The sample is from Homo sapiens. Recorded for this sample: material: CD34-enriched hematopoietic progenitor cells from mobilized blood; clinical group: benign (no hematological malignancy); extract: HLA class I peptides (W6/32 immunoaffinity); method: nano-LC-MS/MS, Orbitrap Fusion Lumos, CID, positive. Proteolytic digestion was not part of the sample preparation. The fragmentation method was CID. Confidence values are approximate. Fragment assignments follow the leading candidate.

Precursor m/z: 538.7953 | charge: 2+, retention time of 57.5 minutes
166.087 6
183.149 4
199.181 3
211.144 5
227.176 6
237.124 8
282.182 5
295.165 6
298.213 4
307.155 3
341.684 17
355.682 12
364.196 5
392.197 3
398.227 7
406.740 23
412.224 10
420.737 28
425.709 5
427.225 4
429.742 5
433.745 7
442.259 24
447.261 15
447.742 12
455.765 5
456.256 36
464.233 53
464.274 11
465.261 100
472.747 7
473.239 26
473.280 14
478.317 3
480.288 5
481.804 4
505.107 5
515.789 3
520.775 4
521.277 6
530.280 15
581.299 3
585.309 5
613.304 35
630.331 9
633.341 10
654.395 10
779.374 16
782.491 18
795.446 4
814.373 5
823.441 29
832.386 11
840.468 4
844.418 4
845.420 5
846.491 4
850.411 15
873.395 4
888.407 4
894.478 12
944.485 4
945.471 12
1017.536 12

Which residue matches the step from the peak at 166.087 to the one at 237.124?
Gap of 71.037 observed, consistent with residue mass 71.037 for alanine (A).

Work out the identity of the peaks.
- y1, 166.087
- y2, 237.124
- y4, 447.261
- y5, 633.341
- b4, 630.331
- b5²⁺, 364.196
- b6, 840.468
- b6²⁺, 420.737
- b7²⁺, 456.256
- b3-NH3, 427.225
- b4-NH3, 613.304
- b4-NH3²⁺, 307.155
- b5-NH3²⁺, 355.682
- b6-NH3, 823.441
- b6-NH3²⁺, 412.224
- b7-NH3, 894.478
- b7-NH3²⁺, 447.742
- p-NH3²⁺, 530.280
- int PLA, 282.182

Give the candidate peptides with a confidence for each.
RRMWPLAF (prob. 99%)

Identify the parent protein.
MICOS complex subunit MIC10 (MICOS10, Q5TGZ0), residues 38 to 45.

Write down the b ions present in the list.
b4, b5, b6 and b7.

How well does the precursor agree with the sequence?
Error +1.0 ppm vs. calculated m/z 538.7947.

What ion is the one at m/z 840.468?
Ion: b6. m/z: 840.468. Corresponds to the first 6 residues (RRMWPL), charge 1+.